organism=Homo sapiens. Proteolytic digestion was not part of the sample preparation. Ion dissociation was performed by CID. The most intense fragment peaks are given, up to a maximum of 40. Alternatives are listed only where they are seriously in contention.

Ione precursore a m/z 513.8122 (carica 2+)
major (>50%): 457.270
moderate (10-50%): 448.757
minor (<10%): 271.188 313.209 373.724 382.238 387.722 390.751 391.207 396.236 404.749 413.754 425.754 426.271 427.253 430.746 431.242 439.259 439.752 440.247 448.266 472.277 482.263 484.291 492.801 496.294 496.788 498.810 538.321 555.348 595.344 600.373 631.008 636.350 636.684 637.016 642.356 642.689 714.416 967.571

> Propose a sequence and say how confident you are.
  RRNKGPVSI 0.99

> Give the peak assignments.
313.209: b2 | 396.236: b7-NH3++ | 404.749: b7++ | 427.253: b3 | 439.259: b8-H2O++ | 439.752: b8-NH3++ | 448.266: b8++ | 472.277: y5 | 538.321: b4-NH3 | 555.348: b4 | 595.344: b5-NH3 | 600.373: y6 | 714.416: y7